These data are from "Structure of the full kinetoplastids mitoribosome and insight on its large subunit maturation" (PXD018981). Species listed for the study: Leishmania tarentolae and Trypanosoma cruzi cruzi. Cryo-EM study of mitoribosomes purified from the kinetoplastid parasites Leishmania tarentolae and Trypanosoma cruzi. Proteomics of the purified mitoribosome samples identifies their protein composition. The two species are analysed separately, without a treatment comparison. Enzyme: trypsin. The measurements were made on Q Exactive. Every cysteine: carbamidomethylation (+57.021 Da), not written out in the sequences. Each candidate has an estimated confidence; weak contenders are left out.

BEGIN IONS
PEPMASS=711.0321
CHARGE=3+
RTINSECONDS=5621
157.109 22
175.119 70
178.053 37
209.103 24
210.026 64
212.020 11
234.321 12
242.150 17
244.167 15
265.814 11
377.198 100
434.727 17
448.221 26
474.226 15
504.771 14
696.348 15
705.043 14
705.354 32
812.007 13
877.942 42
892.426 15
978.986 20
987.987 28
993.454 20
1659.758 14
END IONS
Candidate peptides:
- RSTEAGVGHLLTNRFDMAR - fairly high, 90%
Theoretical neutral mass: 2130.0753 Da
Precursor error: -0.4 ppm
Share of listed intensity explained: 63%
Cleavages seen: 6 of 18
Source protein: Uncharacterized protein (LtaPh_2719700, A0A640KKQ5)
Protein positions: 479-497
Neutral mass: 2130.074 Da
Residues whose order the peaks leave open: S2-E4, A5-H9, L11-D16, M17-A18
Fragment ions: y1 175.12, y3 377.20, y18(2+) 987.99, b4 474.23, b9(2+) 448.22, b10(2+) 504.77, b16(2+) 877.94, b18(2+) 978.99, y1-H2O 157.11, y7-NH3 892.43, y8-NH3 993.45, parent-H2O(3+) 705.04, parent-NH3(3+) 705.35